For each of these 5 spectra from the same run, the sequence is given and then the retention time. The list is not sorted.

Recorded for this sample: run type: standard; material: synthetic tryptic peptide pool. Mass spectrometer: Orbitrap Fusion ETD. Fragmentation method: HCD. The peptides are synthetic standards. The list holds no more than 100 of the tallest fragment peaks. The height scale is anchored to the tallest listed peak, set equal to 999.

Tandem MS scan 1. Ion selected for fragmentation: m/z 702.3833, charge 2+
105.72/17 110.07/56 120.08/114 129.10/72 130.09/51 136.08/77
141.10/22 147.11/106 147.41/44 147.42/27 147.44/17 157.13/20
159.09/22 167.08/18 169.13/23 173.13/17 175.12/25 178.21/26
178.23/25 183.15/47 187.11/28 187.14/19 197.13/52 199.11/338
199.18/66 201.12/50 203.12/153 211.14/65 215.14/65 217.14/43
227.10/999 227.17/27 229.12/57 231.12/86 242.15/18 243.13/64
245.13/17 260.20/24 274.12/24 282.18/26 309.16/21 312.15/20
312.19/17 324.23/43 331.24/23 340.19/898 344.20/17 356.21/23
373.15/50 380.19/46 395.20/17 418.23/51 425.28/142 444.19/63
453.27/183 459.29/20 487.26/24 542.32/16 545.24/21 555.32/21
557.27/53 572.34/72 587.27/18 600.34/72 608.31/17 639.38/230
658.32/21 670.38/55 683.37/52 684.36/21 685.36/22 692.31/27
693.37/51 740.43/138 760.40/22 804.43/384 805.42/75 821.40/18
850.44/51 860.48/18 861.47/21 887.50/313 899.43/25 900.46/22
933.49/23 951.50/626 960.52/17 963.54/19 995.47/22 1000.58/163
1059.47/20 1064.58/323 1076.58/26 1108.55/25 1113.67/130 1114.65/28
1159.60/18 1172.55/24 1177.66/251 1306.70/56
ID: PELLFTPM(ox)QAIK
Confidence: very high
Explained peaks: b2 (227.10), b3 (340.19), y8 (951.50), y7 (804.43), a2 (199.11), y9 (1064.58), y8-CH4SO (887.50), y10 (1177.66), y6-CH4SO (639.38), b4 (453.27), y9-CH4SO (1000.58), a4 (425.28), y7-CH4SO (740.43), y10-CH4SO (1113.67), F immonium (120.08), y1 (147.11), y1-H2O (129.10), b5 (600.34), a5 (572.34), internal-LL-CO (199.18), internal-EL-CO (215.14), internal-EL (243.13), internal-PM(ox)QA (444.19), y11 (1306.70), p-CH4SO++ (670.38), internal-PM(ox)QAI (557.27), b6-H2O (683.37), y1-NH3 (130.09), internal-PM(ox)Q (373.15), internal-LL (227.17), y2 (260.20), y3 (331.24), y8-H2O (933.49), internal-ELL (356.21), y4 (459.29), a3 (312.19), y5-CH4SO (542.32)
tR = 41.7 min

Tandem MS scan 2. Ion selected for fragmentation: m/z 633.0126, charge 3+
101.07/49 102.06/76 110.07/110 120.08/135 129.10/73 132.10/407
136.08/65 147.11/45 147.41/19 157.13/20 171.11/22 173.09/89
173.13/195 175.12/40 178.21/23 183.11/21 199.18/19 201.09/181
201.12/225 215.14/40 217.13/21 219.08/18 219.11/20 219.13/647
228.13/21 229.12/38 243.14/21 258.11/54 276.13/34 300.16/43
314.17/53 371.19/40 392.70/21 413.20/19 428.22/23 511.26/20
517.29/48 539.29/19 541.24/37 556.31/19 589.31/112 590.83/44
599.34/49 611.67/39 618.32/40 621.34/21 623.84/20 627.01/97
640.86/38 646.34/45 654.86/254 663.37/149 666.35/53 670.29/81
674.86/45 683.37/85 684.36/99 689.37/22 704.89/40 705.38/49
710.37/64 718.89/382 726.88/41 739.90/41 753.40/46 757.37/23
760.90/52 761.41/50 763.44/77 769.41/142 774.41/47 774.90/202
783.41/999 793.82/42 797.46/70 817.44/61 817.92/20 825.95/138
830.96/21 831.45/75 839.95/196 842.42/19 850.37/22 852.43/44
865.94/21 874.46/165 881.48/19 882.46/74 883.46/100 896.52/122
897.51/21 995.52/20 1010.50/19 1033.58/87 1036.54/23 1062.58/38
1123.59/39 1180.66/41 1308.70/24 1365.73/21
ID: AELNKQIVHFQQELSL
Confidence: very high
Explained peaks: b13++ (783.41), y2 (219.13), y1 (132.10), b12++ (718.89), b11++ (654.86), y2-H2O (201.12), b13-NH3++ (774.90), b14++ (839.95), b2 (201.09), b15-H2O++ (874.46), F immonium (120.08), b8 (896.52), y5 (589.31), H immonium (110.07), b15++ (883.46), b6 (684.36), p-H2O+++ (627.01), a2 (173.09), b9 (1033.58), E immonium (102.06), b14-NH3++ (831.45), b7 (797.46), b12-NH3++ (710.37), internal-QE (258.11), b3 (314.17), b6-H2O (666.35), Q immonium (101.07), b9++ (517.29), b13-H2O++ (774.41), b11-NH3++ (646.34), b10++ (590.83), b10 (1180.66), internal-QEL (371.19), internal-HFQQ (541.24), internal-FQ (276.13), b11 (1308.70), b4 (428.22), internal-NK (243.14), b14-H2O++ (830.96), internal-LN (228.13), b8 isotope (897.51), b5 (556.31), internal-HFQ (413.20), b5-NH3 (539.29)
tR = 42.5 min

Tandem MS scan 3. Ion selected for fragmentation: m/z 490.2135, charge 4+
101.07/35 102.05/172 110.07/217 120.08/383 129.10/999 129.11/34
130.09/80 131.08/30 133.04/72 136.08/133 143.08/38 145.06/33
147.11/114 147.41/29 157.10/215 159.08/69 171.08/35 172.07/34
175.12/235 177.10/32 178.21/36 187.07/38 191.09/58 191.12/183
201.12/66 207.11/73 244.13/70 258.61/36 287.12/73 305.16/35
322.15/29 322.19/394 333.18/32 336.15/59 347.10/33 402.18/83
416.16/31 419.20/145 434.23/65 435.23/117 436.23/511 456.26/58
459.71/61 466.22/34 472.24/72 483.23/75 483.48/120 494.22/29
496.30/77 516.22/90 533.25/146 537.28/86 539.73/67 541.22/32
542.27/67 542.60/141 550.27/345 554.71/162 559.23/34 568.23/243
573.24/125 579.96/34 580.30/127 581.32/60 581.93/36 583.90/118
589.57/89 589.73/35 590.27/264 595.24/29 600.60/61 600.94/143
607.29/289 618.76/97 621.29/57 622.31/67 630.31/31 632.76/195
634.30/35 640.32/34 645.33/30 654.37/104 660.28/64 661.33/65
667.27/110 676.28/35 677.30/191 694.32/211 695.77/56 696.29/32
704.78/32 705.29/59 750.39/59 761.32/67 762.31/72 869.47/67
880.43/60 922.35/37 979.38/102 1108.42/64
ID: GVSMKHYDC(cam)GESGNNFR
Confidence: very high
Explained peaks: a2 (129.10), y3 (436.23), y2 (322.19), F immonium (120.08), y4 (550.27), y5 (607.29), y5-NH3 (590.27), b10++ (568.23), y1 (175.12), H immonium (110.07), b2 (157.10), y6 (694.32), b11++ (632.76), y6-NH3 (677.30), E immonium (102.05), y4-NH3 (533.25), y3-NH3 (419.20), Y immonium (136.08), b12-H2O++ (667.27), C(cam) immonium (133.04), b3 (244.13), internal-GE-CO (159.08), b6-H2O (622.31), b9++ (539.73), b8++ (459.71), b13-H2O++ (695.77), internal-GE (187.07), y2-NH3 (305.16), b12++ (676.28), b6 (640.32), internal-GN (172.07), R immonium (129.11), b10-H2O++ (559.23), internal-C(cam)GE (347.10), internal-SG (145.06), b13++ (704.78), internal-HYD (416.16), b16+++ (595.24)
tR = 19.1 min

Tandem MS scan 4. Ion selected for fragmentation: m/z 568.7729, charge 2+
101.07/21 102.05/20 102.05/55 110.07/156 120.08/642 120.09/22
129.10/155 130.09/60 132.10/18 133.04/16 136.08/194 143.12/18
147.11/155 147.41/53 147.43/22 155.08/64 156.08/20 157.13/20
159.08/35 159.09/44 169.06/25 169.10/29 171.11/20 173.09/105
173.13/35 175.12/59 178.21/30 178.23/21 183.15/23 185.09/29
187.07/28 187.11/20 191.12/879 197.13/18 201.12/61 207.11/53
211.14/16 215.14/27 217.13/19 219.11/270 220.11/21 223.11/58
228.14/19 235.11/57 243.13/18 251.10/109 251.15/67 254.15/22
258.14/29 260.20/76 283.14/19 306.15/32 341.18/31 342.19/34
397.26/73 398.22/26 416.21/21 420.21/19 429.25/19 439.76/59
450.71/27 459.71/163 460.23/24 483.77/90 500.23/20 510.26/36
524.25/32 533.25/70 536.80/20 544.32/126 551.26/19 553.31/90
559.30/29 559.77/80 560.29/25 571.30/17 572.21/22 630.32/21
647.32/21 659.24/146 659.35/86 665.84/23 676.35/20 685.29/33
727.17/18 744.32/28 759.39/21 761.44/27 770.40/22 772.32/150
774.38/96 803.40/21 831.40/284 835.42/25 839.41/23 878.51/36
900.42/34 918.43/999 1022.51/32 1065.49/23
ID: AFSGDDFHIK
Confidence: very high
Explained peaks: y8 (918.43), a2 (191.12), F immonium (120.08), y7 (831.40), b2 (219.11), y8++ (459.71), H immonium (110.07), y1 (147.11), y1-H2O (129.10), y4 (544.32), y6 (774.38), y5 (659.35), y2 (260.20), y3 (397.26), y9++ (533.25), internal-HI (251.15), y1-NH3 (130.09), internal-FS (235.11), internal-FS-CO (207.11), y8-H2O (900.42), b3 (306.15), y9-H2O++ (524.25), y8-H2O++ (450.71), internal-FHI (398.22), y9 (1065.49), b2 isotope (220.11), y7++ (416.21)
tR = 28.8 min

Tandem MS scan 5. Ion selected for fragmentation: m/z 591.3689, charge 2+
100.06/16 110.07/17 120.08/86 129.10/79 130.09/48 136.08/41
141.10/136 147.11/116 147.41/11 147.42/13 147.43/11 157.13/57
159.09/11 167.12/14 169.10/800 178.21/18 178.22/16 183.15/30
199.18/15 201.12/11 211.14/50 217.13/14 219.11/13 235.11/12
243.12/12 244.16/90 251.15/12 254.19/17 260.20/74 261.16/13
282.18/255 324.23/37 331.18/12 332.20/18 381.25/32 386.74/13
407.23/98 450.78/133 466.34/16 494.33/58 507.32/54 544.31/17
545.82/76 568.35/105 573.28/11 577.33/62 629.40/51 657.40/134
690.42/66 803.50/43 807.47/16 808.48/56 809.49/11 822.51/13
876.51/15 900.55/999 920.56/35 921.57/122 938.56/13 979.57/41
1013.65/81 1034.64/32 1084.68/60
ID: PAIPLLGIYPK
Confidence: very high
Explained peaks: y8 (900.55), b2 (169.10), b3 (282.18), a2 (141.10), internal-PLLGIY (657.40), y8++ (450.78), y1 (147.11), y3 (407.23), y2 (244.16), y9 (1013.65), y1-H2O (129.10), y6 (690.42), y5 (577.33), y10 (1084.68), internal-PLLGI (494.33), y9++ (507.32), internal-IP (211.14), y1-NH3 (130.09), y7 (803.50), Y immonium (136.08), internal-IPL (324.23), b9-H2O (920.56), internal-PLLG (381.25), internal-IP-CO (183.15), a3 (254.19), b9 (938.56)
tR = 59.4 min